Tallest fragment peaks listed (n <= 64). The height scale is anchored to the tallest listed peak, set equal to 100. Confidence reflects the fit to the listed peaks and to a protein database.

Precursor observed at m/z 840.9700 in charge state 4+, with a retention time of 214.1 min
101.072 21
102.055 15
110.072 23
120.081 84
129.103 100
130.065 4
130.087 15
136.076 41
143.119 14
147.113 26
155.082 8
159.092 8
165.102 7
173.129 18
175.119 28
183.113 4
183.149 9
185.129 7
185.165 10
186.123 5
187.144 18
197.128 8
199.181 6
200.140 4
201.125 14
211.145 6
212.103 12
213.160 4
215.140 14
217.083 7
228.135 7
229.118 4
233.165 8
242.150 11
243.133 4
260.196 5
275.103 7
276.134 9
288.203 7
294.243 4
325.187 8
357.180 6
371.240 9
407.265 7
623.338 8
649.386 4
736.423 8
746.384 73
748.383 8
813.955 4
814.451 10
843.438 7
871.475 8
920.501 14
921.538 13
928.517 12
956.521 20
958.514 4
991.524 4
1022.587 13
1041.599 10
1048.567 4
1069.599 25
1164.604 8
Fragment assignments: 101.072: Q immonium | 102.055: E immonium | 120.081: F immonium | 129.103: y1-H2O | 130.087: y1-NH3 | 136.076: Y immonium | 147.113: y1 | 183.149: int PL-CO | 186.123: b3^2 | 187.144: a2 | 197.128: b2-H2O | 201.125: int ID-CO | 211.145: int PL | 215.140: b2 | 217.083: int DT | 229.118: int ID | 242.150: int IQ | 243.133: int LE | 260.196: y2 | 371.240: b3 | 407.265: y3 | 623.338: y5 | 736.423: y6 | 746.384: b6 | 813.955: b14^2 | 814.451: b14^2+i | 843.438: b7 | 921.538: y8 | 956.521: b8 | 1022.587: y9 | 1048.567: b18^2 | 1069.599: b9
Putative IDs: {"TIRYPDPLIKVNDTIQIDLETGKITDFIK as its M+1 isotope": "probable, 90%"}
Modifications: none | Formula: C153H251N37O47 | Calculated monoisotopic mass: 3358.8388 Da | Share of listed intensity explained: 68% | Bonds covered: 15 of 28 | Protein match: Small ribosomal subunit protein eS4, X isoform (RPS4X, P62701) | Protein positions: 146-174 | Precursor neutral mass: 3359.851 Da (M+1 peak) | Order not shown by the fragments: T1-I2, Y4-D6, K10-T14, I15-D18, L19-E20, G22-K23, T25-D26

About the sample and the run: Sampled organism(s): Homo sapiens. Sample conditions: material: peripheral blood mononuclear cells; treatment: inflammatory stimulation plus dexamethasone; extract: nuclear proteins; method: Q Exactive LC-MS/MS. Cleaved with trypsin. Frag. method: HCD.